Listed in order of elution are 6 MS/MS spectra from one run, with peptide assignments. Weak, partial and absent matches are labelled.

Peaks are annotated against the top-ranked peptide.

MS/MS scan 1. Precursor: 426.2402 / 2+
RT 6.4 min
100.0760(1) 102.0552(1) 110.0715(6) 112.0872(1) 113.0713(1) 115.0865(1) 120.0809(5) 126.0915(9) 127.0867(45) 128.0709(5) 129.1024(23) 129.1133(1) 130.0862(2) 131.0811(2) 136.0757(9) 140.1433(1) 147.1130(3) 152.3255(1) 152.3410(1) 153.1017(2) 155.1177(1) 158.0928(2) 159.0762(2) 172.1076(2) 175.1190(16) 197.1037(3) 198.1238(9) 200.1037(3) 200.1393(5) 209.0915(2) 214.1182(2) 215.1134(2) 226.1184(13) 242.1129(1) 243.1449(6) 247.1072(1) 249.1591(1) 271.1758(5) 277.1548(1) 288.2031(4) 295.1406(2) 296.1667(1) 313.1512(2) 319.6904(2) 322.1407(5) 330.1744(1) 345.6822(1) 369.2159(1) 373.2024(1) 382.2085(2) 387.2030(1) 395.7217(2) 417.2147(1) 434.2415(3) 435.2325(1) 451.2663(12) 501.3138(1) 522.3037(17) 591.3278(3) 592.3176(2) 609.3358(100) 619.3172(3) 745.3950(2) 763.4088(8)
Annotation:
m/z 112.0872: imm R-NH3
m/z 129.1133: imm R
m/z 131.0811: internal-SA-CO
m/z 136.0757: imm Y
m/z 158.0928: y1-NH3
m/z 159.0762: internal-SA
m/z 175.1190: y1
m/z 226.1184: b2-NH3
m/z 243.1449: b2
m/z 249.1591: internal-YL-CO
m/z 271.1758: y2-NH3
m/z 277.1548: internal-YL
m/z 288.2031: y2
m/z 296.1667: y5-H2O++
m/z 313.1512: b3-NH3
m/z 322.1407: internal-SAY
m/z 330.1744: b3
m/z 382.2085: y6-NH3++
m/z 434.2415: y3-NH3
m/z 451.2663: y3
m/z 522.3037: y4
m/z 591.3278: y5-H2O
m/z 609.3358: y5
m/z 763.4088: y6-NH3
Assignment: AK[Carbamyl]SAYLR (confidence 85%) / [Carbamyl]-AKSAYLR (confidence 5%)
The site of the modification is ambiguous.
Chemical formula: C37H62N12O11; Mass error: -0.3 ppm; Intensity explained: 58%

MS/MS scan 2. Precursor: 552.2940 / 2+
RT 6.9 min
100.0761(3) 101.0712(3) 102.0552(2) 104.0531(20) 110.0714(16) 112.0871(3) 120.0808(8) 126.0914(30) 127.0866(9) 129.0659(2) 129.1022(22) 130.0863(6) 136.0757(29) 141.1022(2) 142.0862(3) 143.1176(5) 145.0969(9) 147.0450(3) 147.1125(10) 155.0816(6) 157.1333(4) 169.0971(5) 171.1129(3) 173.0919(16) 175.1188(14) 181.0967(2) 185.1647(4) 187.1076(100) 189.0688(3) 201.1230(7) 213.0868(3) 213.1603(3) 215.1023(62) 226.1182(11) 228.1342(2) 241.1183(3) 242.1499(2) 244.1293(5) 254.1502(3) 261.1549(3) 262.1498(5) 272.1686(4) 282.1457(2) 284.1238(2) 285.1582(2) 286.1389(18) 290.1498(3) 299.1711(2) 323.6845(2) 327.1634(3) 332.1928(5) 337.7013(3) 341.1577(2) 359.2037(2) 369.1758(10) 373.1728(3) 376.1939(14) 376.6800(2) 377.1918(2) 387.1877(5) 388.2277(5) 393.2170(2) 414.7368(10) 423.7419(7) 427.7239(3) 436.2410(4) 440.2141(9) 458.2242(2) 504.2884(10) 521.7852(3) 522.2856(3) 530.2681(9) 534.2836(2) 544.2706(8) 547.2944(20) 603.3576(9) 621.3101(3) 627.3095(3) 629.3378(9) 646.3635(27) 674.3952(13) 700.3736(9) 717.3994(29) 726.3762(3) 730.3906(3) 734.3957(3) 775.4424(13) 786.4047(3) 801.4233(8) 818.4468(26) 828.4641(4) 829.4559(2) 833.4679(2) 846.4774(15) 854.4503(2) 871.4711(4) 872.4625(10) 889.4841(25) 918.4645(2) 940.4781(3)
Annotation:
m/z 112.0871: imm R-NH3
m/z 143.1176: internal-VA-CO
m/z 145.0969: internal-AT-CO
m/z 155.0816: internal-AT-H2O
m/z 171.1129: internal-VA
m/z 173.0919: internal-AT
m/z 175.1188: y1
m/z 187.1076: a2
m/z 215.1023: b2
m/z 226.1182: internal-ATA-H2O
m/z 244.1293: internal-ATA
m/z 262.1498: y2
m/z 286.1389: b3
m/z 323.6845: y5++
m/z 359.2037: y6++
m/z 369.1758: b4-H2O
m/z 376.1939: y3
m/z 387.1877: b4
m/z 436.2410: y8-H2O++
m/z 440.2141: b5-H2O
m/z 458.2242: b5
m/z 530.2681: y4-NH3
m/z 547.2944: y4
m/z 629.3378: y5-NH3
m/z 646.3635: y5
m/z 700.3736: y6-NH3
m/z 717.3994: y6
m/z 801.4233: y7-NH3
m/z 818.4468: y7
m/z 871.4711: y8-H2O
m/z 872.4625: y8-NH3
m/z 889.4841: y8
Assignment: DVATAVK[Carbamyl]NSR (confidence 90%)
Chemical formula: C44H78N16O17; Mass error: +0.3 ppm; Intensity explained: 56%

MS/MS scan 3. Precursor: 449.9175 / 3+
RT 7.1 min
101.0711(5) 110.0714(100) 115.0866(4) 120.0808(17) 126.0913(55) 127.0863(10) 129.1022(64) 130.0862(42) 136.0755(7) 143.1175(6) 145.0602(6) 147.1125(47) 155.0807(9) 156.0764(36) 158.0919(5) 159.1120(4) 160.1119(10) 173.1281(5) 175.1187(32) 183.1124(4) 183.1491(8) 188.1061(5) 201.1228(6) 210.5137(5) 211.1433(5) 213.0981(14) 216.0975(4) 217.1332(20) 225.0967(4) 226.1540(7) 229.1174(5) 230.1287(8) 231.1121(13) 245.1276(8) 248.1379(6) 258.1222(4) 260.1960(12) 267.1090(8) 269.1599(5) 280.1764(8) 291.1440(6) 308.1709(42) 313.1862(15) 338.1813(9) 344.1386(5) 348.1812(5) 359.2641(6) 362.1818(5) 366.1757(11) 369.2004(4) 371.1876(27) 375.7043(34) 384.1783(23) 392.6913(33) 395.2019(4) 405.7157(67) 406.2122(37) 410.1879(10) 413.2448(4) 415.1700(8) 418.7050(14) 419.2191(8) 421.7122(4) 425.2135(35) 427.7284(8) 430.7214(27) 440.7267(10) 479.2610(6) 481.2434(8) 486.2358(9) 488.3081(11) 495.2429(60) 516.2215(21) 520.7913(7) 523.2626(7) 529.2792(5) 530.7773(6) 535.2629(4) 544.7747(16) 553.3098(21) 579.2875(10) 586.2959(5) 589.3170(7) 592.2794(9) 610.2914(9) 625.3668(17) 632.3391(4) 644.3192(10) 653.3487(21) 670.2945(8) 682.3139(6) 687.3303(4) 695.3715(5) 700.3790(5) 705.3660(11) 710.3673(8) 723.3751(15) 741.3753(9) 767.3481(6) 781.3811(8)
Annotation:
m/z 110.0714: imm H
m/z 126.0913: imm K(ac)-NH3
m/z 129.1022: y1-H2O
m/z 130.0862: y1-NH3
m/z 143.1175: a1
m/z 147.1125: y1
m/z 216.0975: internal-SGA
m/z 260.1960: y2
m/z 280.1764: a2
m/z 291.1440: b2-NH3
m/z 308.1709: b2
m/z 313.1862: y5++
m/z 338.1813: internal-SLH
m/z 359.2641: y3
m/z 366.1757: internal-HEV
m/z 395.2019: b3
m/z 413.2448: y7++
m/z 421.7122: b8-H2O++
m/z 430.7214: b8++
m/z 479.2610: internal-LHEV
m/z 486.2358: b9-H2O++
m/z 488.3081: y4
m/z 495.2429: b9++
m/z 520.7913: y10++
m/z 523.2626: b5
m/z 544.7747: b10++
m/z 589.3170: y11++
m/z 592.2794: b6-H2O
m/z 610.2914: b6
m/z 625.3668: y5
m/z 705.3660: b7-H2O
m/z 723.3751: b7
Assignment: K[Acetyl]HSGASLHEVIK (confidence 99%)
Chemical formula: C59H98N18O18; Mass error: +0.0 ppm; Intensity explained: 45%

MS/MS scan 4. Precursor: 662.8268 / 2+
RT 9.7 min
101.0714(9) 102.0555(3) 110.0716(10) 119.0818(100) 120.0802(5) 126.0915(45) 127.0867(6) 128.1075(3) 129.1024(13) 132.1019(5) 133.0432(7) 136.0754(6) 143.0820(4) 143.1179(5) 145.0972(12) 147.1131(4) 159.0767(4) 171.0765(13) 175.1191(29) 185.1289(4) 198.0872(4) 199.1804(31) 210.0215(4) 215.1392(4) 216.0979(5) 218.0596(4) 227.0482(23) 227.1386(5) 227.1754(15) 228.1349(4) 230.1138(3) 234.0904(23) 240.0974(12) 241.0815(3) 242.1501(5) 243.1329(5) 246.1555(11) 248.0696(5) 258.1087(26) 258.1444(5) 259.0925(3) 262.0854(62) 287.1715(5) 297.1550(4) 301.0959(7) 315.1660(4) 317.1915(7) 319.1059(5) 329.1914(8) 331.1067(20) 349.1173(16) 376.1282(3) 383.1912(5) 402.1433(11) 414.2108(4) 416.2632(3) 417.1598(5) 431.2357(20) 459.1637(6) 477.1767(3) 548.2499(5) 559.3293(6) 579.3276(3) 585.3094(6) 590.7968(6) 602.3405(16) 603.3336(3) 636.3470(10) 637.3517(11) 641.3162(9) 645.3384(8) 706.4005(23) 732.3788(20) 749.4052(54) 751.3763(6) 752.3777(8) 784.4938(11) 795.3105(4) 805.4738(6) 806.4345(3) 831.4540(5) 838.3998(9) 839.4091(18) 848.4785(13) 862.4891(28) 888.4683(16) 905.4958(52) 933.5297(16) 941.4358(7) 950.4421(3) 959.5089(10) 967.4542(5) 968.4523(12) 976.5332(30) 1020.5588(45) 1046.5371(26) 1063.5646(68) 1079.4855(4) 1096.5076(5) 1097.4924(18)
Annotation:
m/z 120.0802: imm F
m/z 133.0432: imm C(cam)
m/z 143.0820: internal-AA
m/z 159.0767: internal-SA
m/z 175.1191: y1
m/z 198.0872: internal-SAG-H2O
m/z 216.0979: internal-SAG
m/z 228.1349: internal-AGV
m/z 234.0904: a2
m/z 246.1555: y2
m/z 248.0696: internal-C[Carbamidomethyl]S
m/z 262.0854: b2
m/z 301.0959: internal-C[Carbamidomethyl]SA-H2O
m/z 315.1660: internal-SAGV
m/z 317.1915: y3
m/z 319.1059: internal-C[Carbamidomethyl]SA
m/z 331.1067: b3-H2O
m/z 349.1173: b3
m/z 376.1282: internal-C[Carbamidomethyl]SAG
m/z 402.1433: b4-H2O
m/z 414.2108: y4-NH3
m/z 431.2357: y4
m/z 459.1637: b5-H2O
m/z 477.1767: b5
m/z 585.3094: y5-NH3
m/z 602.3405: y5
m/z 732.3788: y6-NH3
m/z 749.4052: y6
m/z 831.4540: y7-NH3
m/z 848.4785: y7
m/z 888.4683: y8-NH3
m/z 905.4958: y8
m/z 959.5089: y9-NH3
m/z 976.5332: y9
m/z 1046.5371: y10-NH3
m/z 1063.5646: y10
m/z 1079.4855: b10
Assignment: TC[Carbamidomethyl]SAGVFK[Carbamyl]NAAR (confidence 90%)
Chemical formula: C54H89N19O18S; Mass error: +2.8 ppm; Intensity explained: 45%

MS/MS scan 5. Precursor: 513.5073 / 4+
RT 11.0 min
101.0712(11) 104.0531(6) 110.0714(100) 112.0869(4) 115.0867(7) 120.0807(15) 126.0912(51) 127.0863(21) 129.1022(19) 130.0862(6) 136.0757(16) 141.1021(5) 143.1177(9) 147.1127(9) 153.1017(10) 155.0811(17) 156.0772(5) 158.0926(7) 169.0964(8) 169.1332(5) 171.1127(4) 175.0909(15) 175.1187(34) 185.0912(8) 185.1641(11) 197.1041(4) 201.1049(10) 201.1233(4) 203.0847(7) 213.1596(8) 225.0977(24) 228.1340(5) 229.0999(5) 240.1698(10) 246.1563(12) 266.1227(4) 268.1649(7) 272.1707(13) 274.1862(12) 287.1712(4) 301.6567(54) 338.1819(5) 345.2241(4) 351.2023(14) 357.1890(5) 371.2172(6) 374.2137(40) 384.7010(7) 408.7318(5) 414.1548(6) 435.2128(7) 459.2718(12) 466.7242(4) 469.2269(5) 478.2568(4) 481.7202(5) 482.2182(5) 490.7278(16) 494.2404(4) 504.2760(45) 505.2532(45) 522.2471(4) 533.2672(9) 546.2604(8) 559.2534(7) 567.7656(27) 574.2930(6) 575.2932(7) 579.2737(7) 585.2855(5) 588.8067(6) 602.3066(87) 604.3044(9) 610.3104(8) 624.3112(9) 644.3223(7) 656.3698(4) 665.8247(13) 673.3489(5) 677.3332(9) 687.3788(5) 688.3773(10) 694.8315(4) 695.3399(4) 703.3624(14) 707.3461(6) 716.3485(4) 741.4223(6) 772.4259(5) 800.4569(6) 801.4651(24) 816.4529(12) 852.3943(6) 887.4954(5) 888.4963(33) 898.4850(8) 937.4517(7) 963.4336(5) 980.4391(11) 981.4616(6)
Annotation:
m/z 101.0712: imm Q
m/z 104.0531: imm M
m/z 110.0714: imm H
m/z 112.0869: imm R-NH3
m/z 120.0807: imm F
m/z 127.0863: internal-PG-CO
m/z 143.1177: internal-GI-CO
m/z 155.0811: internal-PG
m/z 158.0926: y1-NH3
m/z 171.1127: internal-GI
m/z 175.0909: a2
m/z 175.1187: y1
m/z 201.1049: internal-PM-CO
m/z 203.0847: b2
m/z 229.0999: internal-PM
m/z 246.1563: y2
m/z 266.1227: internal-HQ
m/z 268.1649: internal-PGI
m/z 301.6567: y5++
m/z 357.1890: y3-NH3
m/z 374.2137: y3
m/z 481.7202: b8-H2O++
m/z 482.2182: b8-NH3++
m/z 490.7278: b8++
m/z 505.2532: y4
m/z 559.2534: b10-NH3++
m/z 567.7656: b10++
m/z 585.2855: y5-NH3
m/z 602.3066: y5
m/z 624.3112: b11++
m/z 665.8247: b12-H2O++
m/z 703.3624: y6
m/z 716.3485: b13-H2O++
m/z 852.3943: b7
m/z 963.4336: b8-NH3
m/z 980.4391: b8
Assignment: AMFHGK[Carbamyl]HQPGITTPMQAR (confidence 75%) / [Carbamyl]-AMFHGKHQPGITTPMQAR (confidence 5%)
The site of the modification is ambiguous.

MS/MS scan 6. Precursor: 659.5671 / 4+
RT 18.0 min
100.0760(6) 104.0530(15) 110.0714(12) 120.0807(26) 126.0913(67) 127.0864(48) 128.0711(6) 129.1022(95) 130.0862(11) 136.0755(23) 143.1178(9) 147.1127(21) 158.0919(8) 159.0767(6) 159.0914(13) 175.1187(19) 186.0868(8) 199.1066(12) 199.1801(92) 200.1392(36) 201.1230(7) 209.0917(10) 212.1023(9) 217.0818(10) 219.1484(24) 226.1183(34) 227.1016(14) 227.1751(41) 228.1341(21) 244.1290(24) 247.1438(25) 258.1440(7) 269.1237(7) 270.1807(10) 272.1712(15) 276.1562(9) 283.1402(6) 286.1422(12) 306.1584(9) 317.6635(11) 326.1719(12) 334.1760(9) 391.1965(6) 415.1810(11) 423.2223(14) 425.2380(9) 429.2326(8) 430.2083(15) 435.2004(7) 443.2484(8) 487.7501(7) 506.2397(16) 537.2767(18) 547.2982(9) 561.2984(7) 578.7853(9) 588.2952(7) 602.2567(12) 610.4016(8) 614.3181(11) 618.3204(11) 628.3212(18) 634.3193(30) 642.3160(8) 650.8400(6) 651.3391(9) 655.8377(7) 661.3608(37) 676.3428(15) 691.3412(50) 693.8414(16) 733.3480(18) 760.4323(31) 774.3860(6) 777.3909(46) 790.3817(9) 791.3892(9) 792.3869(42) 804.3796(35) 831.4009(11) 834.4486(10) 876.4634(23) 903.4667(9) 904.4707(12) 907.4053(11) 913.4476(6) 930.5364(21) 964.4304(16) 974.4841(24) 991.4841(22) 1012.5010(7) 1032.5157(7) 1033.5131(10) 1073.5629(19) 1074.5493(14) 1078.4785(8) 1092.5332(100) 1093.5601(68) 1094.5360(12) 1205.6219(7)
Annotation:
m/z 104.0530: imm M
m/z 120.0807: imm F
m/z 126.0913: imm K(ac)-NH3
m/z 129.1022: y1-H2O
m/z 130.0862: y1-NH3
m/z 143.1178: imm K(ac)
m/z 147.1127: y1
m/z 159.0914: imm W
m/z 226.1183: b2-H2O
m/z 227.1016: b2-NH3
m/z 244.1290: b2
m/z 258.1440: y2-H2O
m/z 269.1237: internal-GPN
m/z 276.1562: y2
m/z 317.6635: y5++
m/z 326.1719: internal-PEV
m/z 423.2223: y3
m/z 425.2380: internal-PEVV
m/z 430.2083: b3
m/z 578.7853: b10++
m/z 602.2567: b5
m/z 628.3212: b11++
m/z 634.3193: y5
m/z 691.3412: y6
m/z 693.8414: b12++
m/z 792.3869: y7
m/z 831.4009: b7
m/z 964.4304: y9
m/z 1078.4785: y10
Assignment: DKWGDTKPEVVMK[Acetyl]NGDTGPNFEK isolated at M+1 (confidence 90%) / DKWGDTKPEVVMK[Acetyl]N[Deamidated]GDTGPNFEK (confidence 5%)
The 1 Da shift has two readings: isotope or deamidation.
Chemical formula: C115H176N30O39S; Intensity explained: 34%

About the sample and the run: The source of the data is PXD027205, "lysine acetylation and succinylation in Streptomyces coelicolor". Species of origin: Streptomyces coelicolor. The sample: strain: M145; material: mycelium cells; medium: TSB with 50 mM glucose; time: log phase, 2 days. Proteolysis was carried out with trypsin. Spectra were recorded on Q Exactive HF-X using HCD fragmentation.